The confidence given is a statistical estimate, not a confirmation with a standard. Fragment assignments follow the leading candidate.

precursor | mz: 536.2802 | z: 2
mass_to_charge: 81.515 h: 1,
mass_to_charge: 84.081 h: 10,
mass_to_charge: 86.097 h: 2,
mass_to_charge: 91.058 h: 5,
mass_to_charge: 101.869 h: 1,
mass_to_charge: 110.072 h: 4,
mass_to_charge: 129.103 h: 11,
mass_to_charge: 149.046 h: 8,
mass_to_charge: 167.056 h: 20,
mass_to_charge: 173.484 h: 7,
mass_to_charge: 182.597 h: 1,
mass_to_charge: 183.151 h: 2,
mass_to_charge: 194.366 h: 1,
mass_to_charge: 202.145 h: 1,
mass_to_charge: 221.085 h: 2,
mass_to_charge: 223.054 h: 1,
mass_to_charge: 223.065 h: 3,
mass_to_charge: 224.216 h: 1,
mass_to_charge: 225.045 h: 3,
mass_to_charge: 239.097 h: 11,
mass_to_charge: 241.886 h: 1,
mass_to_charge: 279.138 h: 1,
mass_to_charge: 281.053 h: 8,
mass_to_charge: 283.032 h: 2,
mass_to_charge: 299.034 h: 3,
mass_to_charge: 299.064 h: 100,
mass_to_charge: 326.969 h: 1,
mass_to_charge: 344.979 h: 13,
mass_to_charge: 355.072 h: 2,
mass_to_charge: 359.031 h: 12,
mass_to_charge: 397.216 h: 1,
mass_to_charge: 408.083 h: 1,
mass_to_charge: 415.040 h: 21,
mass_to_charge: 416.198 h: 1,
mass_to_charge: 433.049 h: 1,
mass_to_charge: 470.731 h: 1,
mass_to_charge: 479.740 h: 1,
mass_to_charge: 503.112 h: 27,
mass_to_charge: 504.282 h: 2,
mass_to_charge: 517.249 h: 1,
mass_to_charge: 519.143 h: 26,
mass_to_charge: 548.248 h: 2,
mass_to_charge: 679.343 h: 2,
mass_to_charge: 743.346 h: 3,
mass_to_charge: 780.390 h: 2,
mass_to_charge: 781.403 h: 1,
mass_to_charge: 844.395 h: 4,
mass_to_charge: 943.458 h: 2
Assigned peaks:
y2 +M(+15.99)L 279.138
y3 +H 416.198
y4 +T 517.249
y6 +PE 743.346
y7 +T 844.395
y8 +V 943.458
b7 2+ 397.216
b8 2+ +M(+15.99) 470.731
y6-CH4SO 679.343
y7-CH4SO 780.390
parent-CH4SO 2+ 504.282
K-NH3 immonium 84.081
L/I immonium 86.097
H immonium 110.072
Peptide candidates:
  KVTPETHM(+15.99)L [0.90]
Theoretical neutral mass: 1070.5430 Da
Explained intensity: 11%
Backbone bonds with an ion: 7 of 8
Protein match: PAX-interacting protein 1 (PAXIP1, Q6ZW49)
Protein's organism: Homo sapiens
Order taken from the database: P4-E5

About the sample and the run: The sample is from Homo sapiens. Sample details: run type: fraction series; strain: SK-N-MC expressing HLA-A*02:01; material: cells; health: Ewing sarcoma; treatment: interferon gamma; dose: 100 IU/mL; time: 24 h; extract: HLA class I peptides (bb7.2 immunoprecipitation); fraction: 5. Protease digestion: not performed. Data were collected with HCD fragmentation on Orbitrap Fusion.